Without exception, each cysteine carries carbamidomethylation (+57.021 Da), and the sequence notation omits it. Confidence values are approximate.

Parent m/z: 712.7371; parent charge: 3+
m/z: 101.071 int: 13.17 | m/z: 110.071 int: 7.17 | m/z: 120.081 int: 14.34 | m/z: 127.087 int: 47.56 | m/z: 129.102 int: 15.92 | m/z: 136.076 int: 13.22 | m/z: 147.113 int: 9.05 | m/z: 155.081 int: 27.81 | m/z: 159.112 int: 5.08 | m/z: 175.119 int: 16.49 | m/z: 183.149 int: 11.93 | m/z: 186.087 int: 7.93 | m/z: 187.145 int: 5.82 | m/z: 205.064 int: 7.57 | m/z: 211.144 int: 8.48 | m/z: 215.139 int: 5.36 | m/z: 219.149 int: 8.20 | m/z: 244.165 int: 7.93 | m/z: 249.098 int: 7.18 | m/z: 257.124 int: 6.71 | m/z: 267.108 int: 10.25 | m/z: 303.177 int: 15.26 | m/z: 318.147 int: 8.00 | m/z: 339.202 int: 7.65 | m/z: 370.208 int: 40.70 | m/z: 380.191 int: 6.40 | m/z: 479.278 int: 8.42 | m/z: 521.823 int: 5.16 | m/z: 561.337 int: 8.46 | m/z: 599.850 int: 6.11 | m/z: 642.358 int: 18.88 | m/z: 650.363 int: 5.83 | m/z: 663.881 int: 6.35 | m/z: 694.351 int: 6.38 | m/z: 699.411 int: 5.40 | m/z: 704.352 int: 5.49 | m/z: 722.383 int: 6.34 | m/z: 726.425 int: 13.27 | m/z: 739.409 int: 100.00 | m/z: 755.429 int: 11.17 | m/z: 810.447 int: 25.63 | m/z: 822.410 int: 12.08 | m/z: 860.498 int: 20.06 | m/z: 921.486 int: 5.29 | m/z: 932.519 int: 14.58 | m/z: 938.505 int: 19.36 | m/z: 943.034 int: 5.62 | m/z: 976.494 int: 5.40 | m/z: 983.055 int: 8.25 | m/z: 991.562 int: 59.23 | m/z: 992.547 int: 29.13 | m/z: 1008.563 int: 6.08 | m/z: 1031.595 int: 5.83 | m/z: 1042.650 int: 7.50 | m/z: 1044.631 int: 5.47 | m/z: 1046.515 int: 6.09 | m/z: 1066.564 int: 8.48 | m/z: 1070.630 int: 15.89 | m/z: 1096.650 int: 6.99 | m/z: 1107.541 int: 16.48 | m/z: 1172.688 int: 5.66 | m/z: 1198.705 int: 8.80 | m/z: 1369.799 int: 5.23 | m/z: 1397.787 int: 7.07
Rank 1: GPPLERPLPIQQAPPLEQR (0.99)
Mods: none | Elemental formula: C96H158N28O27 | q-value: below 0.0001 | Neutral mass: 2135.189 Da
Ion assignments: imm Q 101.071; a2+ 127.087; b2+ 155.081; y1+ 175.119; internal PL-CO 183.149; internal PL 211.144; internal QQ 257.124; y2+ 303.177; internal PIQ 339.202; y6++ 370.208; b9++ 479.278; b11++ 599.850; y5+ 642.358; b6+ 650.363; b12++ 663.881; y6-NH3+ 722.383; y6+ 739.409; y7+ 810.447; b8+ 860.498; y8-NH3+ 921.486; y8+ 938.505; y16++ 943.034; y17-NH3++ 983.055; y17++ 991.562; y9+ 1066.564; b10+ 1070.630; b11+ 1198.705; a13+ 1369.799; b13+ 1397.787

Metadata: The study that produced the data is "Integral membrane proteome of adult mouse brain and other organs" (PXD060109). The sample derives from Mus musculus. Sample details: genotype: wild type; material: intestine; extract: integral membrane fraction (carbonate-extracted); time: adult. The protein sample was treated with trypsin for digestion.